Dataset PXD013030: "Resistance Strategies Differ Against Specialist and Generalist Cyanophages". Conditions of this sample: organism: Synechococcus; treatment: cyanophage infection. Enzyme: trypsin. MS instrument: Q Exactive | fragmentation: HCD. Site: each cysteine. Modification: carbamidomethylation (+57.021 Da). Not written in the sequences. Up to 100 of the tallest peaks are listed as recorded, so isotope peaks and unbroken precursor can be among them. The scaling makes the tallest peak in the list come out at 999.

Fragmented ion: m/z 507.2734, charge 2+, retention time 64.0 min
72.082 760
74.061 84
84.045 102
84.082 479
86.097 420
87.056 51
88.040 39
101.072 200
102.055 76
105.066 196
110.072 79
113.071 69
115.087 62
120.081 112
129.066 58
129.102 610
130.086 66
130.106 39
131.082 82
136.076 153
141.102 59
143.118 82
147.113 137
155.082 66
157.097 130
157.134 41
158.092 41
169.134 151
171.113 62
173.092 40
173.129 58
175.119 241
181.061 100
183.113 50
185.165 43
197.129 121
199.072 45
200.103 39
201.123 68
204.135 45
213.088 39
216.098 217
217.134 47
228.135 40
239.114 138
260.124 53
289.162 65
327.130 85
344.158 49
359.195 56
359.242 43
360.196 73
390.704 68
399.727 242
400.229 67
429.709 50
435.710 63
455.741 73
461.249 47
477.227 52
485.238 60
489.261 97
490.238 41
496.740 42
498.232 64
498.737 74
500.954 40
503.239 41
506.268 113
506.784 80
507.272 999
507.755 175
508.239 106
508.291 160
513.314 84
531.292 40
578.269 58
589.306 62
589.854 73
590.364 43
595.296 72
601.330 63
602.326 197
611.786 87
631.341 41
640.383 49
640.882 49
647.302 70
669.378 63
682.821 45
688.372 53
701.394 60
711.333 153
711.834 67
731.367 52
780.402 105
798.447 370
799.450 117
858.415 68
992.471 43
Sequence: SQPVAGDAIR (high)
Modifications: none; Calculated monoisotopic mass: 1012.5302 Da; Matched intensity: 38%; Backbone bonds with an ion: 6 of 9; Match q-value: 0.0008; Measured neutral mass: 1012.532 Da; Residues the ladder does not order: S1-Q2, G6-D7, A8-I9
Assigned peaks: [(175.12, "y1"), (359.24, "y3"), (531.29, "y5"), (602.33, "y6"), (701.39, "y7"), (798.45, "y8"), (399.73, "y8 2+"), (216.10, "b2"), (158.09, "y1-NH3"), (199.07, "b2-NH3"), (507.27, "prec 2+"), (228.14, "internal VAG"), (72.08, "V immonium"), (84.05, "Q-NH3 immonium"), (86.10, "L/I immonium"), (88.04, "D immonium"), (101.07, "Q immonium"), (400.23, "y8 2+ M+1"), (799.45, "y8 M+1")]